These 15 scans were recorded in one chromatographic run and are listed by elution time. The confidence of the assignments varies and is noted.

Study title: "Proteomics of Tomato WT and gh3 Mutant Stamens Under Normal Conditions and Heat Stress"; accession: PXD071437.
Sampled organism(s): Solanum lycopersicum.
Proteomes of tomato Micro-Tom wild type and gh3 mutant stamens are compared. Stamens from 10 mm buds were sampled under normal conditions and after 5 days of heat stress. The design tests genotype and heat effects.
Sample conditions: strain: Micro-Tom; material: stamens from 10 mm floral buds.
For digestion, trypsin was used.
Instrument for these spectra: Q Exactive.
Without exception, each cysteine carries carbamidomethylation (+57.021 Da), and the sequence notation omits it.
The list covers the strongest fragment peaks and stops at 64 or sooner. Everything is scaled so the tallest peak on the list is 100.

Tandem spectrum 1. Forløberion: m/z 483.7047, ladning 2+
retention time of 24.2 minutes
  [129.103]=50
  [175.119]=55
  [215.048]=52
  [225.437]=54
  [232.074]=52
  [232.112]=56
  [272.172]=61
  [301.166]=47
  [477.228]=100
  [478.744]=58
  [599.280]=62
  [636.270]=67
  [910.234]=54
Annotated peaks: 636.270: y5, 232.074: b2, 129.103: y1-H2O
Peptide call: ACVDMDQK
Probability: 75%
Not ruled out: -
Precursor neutral mass: 965.395 Da

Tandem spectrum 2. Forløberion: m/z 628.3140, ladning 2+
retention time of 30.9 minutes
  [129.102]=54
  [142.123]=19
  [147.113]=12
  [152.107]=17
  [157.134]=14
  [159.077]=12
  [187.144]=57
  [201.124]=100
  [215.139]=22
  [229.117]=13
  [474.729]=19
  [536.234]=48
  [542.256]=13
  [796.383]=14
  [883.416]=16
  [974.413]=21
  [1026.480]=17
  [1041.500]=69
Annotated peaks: 147.113: y1, 796.383: y7, 883.416: y8, 1041.500: y10, 215.139: b2, 129.102: y1-H2O, 187.144: a2
Peptide call: LTGTSSCLTTSK
Probability: 90%
Not ruled out: -
Precursor mass error: +0.7 ppm
Intensity explained: 46%
Taxon: Solanum lycopersicum
Precursor neutral mass: 1254.613 Da
Stretches of unproven order: L1-T2, G3-T4, S6-S11

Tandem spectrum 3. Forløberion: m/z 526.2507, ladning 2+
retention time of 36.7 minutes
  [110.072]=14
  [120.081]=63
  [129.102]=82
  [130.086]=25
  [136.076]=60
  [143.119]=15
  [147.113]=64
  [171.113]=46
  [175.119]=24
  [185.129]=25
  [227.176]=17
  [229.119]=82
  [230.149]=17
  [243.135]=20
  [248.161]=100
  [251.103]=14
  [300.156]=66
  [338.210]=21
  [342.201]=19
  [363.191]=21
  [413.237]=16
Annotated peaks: 147.113: y1, 248.161: y2, 363.191: y3, 129.102: y1-H2O, 130.086: y1-NH3, 230.149: y2-H2O
Peptide call: KQESDTDTK
Probability: 60%
Not ruled out: -
Precursor neutral mass: 1050.487 Da

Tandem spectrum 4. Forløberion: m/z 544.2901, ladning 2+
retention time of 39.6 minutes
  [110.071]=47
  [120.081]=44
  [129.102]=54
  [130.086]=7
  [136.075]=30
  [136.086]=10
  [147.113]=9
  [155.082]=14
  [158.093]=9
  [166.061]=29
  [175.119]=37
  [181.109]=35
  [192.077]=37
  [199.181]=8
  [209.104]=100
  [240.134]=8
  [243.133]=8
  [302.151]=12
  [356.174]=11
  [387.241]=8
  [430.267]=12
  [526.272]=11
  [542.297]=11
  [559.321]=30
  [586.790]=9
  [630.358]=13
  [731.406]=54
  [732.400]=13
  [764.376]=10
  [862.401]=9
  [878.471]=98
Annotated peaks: nothing assigned
Peptide call: none found
Precursor neutral mass: 1086.566 Da

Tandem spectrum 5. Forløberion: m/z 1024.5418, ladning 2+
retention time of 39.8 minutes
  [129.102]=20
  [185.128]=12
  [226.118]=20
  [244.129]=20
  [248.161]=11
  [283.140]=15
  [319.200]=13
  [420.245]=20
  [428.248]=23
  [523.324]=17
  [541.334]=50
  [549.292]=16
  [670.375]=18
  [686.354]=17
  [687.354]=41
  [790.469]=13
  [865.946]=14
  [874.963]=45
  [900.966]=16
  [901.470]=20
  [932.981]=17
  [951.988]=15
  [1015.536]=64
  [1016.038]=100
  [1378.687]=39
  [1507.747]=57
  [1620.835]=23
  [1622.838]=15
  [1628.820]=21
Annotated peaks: nothing assigned
Peptide call: unassigned
Precursor neutral mass: 2047.069 Da

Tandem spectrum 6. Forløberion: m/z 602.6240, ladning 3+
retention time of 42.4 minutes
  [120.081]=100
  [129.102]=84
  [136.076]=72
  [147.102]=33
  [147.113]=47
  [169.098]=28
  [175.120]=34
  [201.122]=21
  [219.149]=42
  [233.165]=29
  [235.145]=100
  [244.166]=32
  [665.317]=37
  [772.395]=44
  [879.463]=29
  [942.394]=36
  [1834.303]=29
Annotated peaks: nothing assigned
Peptide call: none found
Precursor neutral mass: 1804.850 Da

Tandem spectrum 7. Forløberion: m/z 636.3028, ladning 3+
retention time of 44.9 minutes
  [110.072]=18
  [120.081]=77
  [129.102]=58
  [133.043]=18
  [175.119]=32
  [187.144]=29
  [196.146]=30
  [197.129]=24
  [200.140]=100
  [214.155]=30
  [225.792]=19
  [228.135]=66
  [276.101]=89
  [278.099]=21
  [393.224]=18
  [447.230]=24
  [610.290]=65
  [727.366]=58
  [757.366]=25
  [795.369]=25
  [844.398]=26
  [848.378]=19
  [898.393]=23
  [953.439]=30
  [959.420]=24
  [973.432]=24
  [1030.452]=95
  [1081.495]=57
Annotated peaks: nothing assigned
Peptide call: unknown
Precursor neutral mass: 1905.887 Da

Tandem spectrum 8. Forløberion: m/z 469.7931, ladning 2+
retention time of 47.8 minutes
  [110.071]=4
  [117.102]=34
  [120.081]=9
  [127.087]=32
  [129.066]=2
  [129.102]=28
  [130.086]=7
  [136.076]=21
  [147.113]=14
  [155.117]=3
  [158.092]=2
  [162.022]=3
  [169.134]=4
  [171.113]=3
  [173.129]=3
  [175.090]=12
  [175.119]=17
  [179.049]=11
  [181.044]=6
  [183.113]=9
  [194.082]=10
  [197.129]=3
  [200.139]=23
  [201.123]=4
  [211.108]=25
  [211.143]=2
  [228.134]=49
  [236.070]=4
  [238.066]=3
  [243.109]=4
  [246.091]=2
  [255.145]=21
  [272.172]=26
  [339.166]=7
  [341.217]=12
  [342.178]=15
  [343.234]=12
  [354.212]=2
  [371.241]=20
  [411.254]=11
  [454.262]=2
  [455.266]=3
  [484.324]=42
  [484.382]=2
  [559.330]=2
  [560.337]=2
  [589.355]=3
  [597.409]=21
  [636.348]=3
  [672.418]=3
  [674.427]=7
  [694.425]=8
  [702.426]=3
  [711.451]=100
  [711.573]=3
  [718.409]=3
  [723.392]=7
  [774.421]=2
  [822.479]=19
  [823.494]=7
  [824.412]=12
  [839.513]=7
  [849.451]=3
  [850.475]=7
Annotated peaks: 175.119: y1, 272.172: y2, 371.241: y3, 484.324: y4, 597.409: y5, 711.451: y6, 839.513: y7, 228.134: b2, 342.178: b3, 455.266: b4, 158.092: y1-NH3, 255.145: y2-NH3, 354.212: y3-NH3, 694.425: y6-NH3, 822.479: y7-NH3, 211.108: b2-NH3, 200.139: a2, 169.134: internal VP-CO, 197.129: internal VP, 243.109: internal QN, 341.217: internal NII
Peptide call: VQNIIVPR
Probability: 90%
Not ruled out: -
Precursor mass error: +0.8 ppm
Intensity explained: 56%
Precursor neutral mass: 937.572 Da
Stretches of unproven order: none

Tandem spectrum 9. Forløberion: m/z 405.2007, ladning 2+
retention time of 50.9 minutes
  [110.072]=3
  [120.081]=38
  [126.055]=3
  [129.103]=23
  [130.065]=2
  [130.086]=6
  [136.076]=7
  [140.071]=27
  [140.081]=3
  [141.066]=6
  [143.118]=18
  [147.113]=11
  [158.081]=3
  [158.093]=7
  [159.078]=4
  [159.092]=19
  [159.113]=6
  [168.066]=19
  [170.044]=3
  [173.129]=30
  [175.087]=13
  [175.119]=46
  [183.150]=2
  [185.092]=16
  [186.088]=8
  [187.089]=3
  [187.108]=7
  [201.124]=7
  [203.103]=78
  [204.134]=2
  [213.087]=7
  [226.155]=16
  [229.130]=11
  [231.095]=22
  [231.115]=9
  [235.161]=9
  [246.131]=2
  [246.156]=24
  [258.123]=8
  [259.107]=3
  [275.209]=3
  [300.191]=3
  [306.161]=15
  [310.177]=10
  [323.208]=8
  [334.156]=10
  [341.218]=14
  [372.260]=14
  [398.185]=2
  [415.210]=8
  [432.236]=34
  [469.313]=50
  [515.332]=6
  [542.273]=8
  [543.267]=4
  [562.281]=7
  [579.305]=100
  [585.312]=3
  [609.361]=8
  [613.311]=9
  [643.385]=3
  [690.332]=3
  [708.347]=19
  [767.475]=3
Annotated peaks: nothing assigned
Peptide call: unidentified
Precursor neutral mass: 808.387 Da

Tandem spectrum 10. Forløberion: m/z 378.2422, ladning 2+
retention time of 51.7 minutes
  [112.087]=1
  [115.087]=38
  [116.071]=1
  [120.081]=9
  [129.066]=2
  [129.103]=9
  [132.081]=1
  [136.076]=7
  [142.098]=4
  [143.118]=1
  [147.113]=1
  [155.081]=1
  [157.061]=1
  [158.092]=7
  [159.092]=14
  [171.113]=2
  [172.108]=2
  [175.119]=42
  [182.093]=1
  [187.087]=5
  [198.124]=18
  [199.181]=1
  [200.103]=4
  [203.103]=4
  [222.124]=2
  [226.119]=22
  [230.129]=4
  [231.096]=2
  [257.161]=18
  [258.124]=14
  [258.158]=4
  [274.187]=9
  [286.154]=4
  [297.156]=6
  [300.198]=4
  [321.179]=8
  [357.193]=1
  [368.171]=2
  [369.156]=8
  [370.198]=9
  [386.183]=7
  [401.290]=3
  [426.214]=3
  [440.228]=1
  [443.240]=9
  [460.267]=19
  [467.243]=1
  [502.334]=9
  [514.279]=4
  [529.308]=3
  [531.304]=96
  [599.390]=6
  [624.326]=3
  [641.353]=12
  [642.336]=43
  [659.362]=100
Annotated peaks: 175.119: y1, 401.290: y3, 502.334: y4, 599.390: y5, 300.198: y5^2+, 158.092: y1-NH3, 129.103: a2, 112.087: R-NH3 immonium
Peptide call: GVPTLIR
Probability: 60%
Not ruled out: -
Precursor neutral mass: 754.470 Da

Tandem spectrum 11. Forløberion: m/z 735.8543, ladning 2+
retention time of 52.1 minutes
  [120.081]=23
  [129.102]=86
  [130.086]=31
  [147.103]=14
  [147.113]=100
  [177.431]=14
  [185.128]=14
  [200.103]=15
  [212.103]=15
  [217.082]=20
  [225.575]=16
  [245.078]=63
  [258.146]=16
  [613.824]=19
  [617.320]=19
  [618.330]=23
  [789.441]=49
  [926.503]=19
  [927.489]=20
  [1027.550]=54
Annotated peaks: nothing assigned
Peptide call: not identified
Precursor neutral mass: 1469.694 Da

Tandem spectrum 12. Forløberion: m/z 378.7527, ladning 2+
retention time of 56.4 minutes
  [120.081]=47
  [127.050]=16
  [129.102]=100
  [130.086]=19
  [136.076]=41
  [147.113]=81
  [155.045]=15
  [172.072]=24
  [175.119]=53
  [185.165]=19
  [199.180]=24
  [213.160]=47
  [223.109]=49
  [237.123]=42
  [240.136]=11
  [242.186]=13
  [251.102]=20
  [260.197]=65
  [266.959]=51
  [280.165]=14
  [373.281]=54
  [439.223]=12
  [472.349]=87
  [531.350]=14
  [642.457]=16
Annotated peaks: 147.113: y1, 260.197: y2, 373.281: y3, 472.349: y4, 642.457: y6, 172.072: b2, 129.102: y1-H2O, 130.086: y1-NH3, 242.186: y2-H2O, 155.045: b2-NH3
Peptide call: NGIVLLK
Probability: 98%
Not ruled out: -
Precursor mass error: +0.4 ppm
Intensity explained: 51%
Precursor neutral mass: 755.491 Da
Stretches of unproven order: none

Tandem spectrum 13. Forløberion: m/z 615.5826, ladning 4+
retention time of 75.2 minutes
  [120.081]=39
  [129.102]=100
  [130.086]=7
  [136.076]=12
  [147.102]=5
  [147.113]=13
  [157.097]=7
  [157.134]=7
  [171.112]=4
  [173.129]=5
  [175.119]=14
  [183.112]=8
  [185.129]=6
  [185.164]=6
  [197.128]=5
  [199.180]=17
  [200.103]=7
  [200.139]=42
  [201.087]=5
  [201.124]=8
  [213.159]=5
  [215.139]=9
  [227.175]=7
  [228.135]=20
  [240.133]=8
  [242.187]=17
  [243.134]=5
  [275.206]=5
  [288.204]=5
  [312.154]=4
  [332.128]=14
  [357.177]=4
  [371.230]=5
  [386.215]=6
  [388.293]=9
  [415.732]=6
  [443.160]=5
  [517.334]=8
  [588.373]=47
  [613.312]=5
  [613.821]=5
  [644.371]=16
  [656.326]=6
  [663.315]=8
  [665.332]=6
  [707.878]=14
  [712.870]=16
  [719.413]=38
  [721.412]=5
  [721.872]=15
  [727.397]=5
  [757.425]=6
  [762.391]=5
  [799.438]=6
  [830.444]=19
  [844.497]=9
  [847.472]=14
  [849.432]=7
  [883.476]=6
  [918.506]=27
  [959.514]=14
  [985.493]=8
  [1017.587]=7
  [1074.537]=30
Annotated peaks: nothing assigned
Peptide call: no peptide assigned
Precursor neutral mass: 2458.301 Da

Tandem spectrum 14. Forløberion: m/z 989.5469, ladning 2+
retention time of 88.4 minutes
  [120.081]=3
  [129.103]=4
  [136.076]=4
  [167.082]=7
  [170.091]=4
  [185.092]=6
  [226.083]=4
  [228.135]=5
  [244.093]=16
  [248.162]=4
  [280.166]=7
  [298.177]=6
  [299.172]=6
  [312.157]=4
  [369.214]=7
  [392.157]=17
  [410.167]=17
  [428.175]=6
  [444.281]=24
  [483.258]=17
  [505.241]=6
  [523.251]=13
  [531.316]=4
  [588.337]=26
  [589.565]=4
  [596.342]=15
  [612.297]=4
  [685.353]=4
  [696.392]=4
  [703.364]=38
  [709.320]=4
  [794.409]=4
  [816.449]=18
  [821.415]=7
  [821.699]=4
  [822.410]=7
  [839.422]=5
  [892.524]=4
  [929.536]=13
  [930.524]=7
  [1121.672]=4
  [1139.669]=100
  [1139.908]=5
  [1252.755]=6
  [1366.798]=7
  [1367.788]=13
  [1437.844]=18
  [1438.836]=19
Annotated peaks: 248.162: y2, 444.281: y4, 531.316: y5, 588.337: y6, 244.093: b2, 428.175: b4, 612.297: b6, 839.422: b8, 129.103: y1-H2O, 685.353: y7-NH3, 1121.672: y11-NH3, 226.083: b2-H2O, 410.167: b4-H2O, 523.251: b5-H2O, 709.320: b7-NH3, 821.415: b8-H2O, 822.410: b8-NH3, 280.166: internal PSI-H2O, 298.177: internal PSI, 299.172: internal IAN, 369.214: internal PSIA, 483.258: internal PSIAN, 596.342: internal PSIANI
Peptide call: ENPSIANIPILLNGSPVTK at M+1
Probability: 90%
Not ruled out: -
Intensity explained: 40%
Precursor neutral mass: 1977.079 Da (M+1 peak)
Stretches of unproven order: E1-N2, P3-S4, I5-A6, N7-I8, P9-N13, P16-V17, T18-K19

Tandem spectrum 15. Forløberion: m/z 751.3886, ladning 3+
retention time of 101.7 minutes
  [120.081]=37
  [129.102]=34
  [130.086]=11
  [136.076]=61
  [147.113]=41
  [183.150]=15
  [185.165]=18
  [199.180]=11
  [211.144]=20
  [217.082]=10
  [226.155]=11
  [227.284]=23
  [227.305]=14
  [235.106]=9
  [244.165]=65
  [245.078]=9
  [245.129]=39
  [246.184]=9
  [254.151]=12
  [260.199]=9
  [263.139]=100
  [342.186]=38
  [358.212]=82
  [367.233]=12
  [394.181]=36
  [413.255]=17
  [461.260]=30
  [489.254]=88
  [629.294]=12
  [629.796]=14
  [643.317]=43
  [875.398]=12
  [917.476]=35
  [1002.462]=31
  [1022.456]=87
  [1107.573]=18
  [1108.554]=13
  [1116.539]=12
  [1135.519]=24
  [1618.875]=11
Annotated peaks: nothing assigned
Peptide call: no peptide assigned
Precursor neutral mass: 2251.144 Da